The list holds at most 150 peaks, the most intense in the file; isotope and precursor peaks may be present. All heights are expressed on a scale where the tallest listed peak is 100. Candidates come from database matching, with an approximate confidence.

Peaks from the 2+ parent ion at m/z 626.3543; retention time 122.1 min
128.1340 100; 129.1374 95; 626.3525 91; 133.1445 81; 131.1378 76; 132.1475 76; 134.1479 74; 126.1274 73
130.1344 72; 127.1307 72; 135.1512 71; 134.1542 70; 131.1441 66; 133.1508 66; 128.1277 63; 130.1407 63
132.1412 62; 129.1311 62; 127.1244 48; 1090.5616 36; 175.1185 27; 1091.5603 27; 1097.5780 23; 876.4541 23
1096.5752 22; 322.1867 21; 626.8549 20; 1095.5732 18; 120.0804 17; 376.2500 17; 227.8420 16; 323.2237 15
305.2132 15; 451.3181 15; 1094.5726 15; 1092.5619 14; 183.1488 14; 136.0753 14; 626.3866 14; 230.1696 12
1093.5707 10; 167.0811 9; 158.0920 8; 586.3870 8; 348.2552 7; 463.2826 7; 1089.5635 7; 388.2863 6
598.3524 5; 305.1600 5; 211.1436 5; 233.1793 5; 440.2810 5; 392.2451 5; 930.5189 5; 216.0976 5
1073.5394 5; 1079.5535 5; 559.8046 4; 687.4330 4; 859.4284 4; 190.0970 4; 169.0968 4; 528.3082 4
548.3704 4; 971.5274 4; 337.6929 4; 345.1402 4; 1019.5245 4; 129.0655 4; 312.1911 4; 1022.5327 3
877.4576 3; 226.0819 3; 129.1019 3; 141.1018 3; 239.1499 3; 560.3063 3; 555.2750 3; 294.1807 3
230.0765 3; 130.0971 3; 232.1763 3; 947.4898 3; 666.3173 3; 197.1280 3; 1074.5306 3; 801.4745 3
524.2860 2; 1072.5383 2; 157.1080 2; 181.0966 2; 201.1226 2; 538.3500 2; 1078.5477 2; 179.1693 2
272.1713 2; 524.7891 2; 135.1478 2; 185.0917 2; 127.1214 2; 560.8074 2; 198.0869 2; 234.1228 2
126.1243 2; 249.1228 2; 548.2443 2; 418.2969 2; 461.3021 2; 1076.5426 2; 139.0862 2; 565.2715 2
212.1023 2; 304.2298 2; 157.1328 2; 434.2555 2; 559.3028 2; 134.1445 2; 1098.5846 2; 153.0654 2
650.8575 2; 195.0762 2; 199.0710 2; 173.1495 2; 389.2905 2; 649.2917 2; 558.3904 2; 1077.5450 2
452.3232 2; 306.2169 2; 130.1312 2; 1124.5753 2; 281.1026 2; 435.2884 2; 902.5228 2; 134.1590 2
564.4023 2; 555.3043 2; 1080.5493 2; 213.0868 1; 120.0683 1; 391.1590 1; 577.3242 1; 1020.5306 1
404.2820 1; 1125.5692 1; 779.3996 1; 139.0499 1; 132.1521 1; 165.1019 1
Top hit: [TMTpro]-APITNEFR
Estimated confidence: 0.99
PTMs: a TMTpro tag on the N-terminus
Formula: C50[13C]7H91N13[15N]2O16
Monoisotopic mass: 1250.6944 Da
Mass error: -0.3 ppm
Intensity explained: 77%
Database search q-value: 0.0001
Protein: Nuclear protein AMMECR1 (AMMECR1, Q9Y4X0)
Residues: 282-289
Taxon: Homo sapiens
Precursor neutral mass: 1250.694 Da
Order not fixed by the main ion series: none
Annotation: 120.0804 imm. F | 126.1243 reporter | 126.1274 reporter | 127.1214 reporter | 127.1244 reporter | 127.1307 reporter | 128.1277 reporter | 128.1340 reporter | 129.1311 reporter | 129.1374 reporter | 130.1312 reporter | 130.1344 reporter | 130.1407 reporter | 131.1378 reporter | 131.1441 reporter | 132.1412 reporter | 132.1475 reporter | 132.1521 reporter | 133.1445 reporter | 133.1508 reporter | 134.1445 reporter | 134.1479 reporter | 134.1542 reporter | 134.1590 reporter | 135.1478 reporter | 135.1512 reporter | 157.1080 y1-H2O | 158.0920 y1-NH3 | 175.1185 y1 | 294.1807 PIT-H2O internal | 305.1600 y2-NH3 | 305.2132 intact tag | 306.2169 intact tag iso1 | 312.1911 PIT internal | 322.1867 y2 | 345.1402 TNE internal | 348.2552 a1 | 376.2500 b1 | 391.1590 NEF internal | 548.2443 y4-NH3 | 555.2750 PITNE internal | 558.3904 a3 | 565.2715 y4 | 586.3870 b3 | 626.3525 precursor^2+ | 626.8549 precursor^2+ iso1 | 649.2917 y5-NH3 | 666.3173 y5 | 687.4330 b4 | 779.3996 y6 | 801.4745 b5 | 859.4284 y7-NH3 | 876.4541 y7 | 877.4576 y7 iso1 | 902.5228 a6 | 930.5189 b6

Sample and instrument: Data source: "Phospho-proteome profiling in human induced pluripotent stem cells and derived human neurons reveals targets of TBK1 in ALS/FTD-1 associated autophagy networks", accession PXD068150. The analysed material came from Homo sapiens. Recorded for this sample: method: TMTpro 18-plex, Orbitrap HCD MS2. The peptides come from proteins digested with trypsin. Fragmentation = HCD.